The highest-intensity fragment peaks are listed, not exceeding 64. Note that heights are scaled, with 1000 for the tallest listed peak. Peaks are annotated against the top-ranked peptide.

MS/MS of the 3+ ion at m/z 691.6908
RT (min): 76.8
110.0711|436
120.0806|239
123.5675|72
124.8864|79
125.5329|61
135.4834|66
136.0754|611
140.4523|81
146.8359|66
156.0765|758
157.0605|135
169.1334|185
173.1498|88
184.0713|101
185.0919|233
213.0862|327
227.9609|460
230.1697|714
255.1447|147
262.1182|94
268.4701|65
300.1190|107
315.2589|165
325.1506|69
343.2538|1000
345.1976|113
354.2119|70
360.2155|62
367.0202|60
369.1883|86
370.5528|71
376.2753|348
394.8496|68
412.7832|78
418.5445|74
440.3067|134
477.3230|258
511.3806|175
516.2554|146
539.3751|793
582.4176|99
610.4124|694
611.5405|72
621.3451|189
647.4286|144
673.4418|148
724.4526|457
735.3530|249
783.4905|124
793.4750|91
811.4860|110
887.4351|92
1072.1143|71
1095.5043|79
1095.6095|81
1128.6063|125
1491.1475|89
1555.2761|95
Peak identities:
  156.08 y1 +H
  255.14 y2 +V
  369.19 y3 +N
  516.26 y4 +F
  887.44 y8
  343.25 b1 +(+229.16)-L
  440.31 b2 +P
  539.38 b3 +V
  610.41 b4 +A
  724.45 b5 +N
  811.49 b6 +S
  793.48 b6-18
  315.26 a1
  511.38 a3
  582.42 a4
  783.49 a6
  185.09 int SP
  213.09 int PD
  262.12 int FN
  300.12 int SPD
  110.07 imm. H
  120.08 imm. F
  136.08 imm. Y
  230.17 tag ion
Proposed peptide: (+229.16)-LPVANSPDYGNSLFNVH
Confidence: confident, 99%
Could also be: -
PTMs: a TMT 6/10/11-plex tag on the N-terminus
Formula: C91[13C]4H142N23[15N]O28
Error: -1.2 ppm
Bonds covered: 11 of 16
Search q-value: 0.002
Neutral mass: 2072.051 Da
Specificity: one end was not made by the enzyme

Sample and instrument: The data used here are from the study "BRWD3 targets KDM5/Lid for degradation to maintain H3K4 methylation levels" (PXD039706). Sampled organism(s): Drosophila melanogaster. Conditions of this sample: material: embryos; time: 18-24 h after egg laying; extract: anti-HA immunoprecipitation; mixed conditions: BRWD3-HA IP and Oregon-R control IP, 3 replicates each. The proteins had been digested by trypsin. These are HCD spectra acquired on Orbitrap Fusion.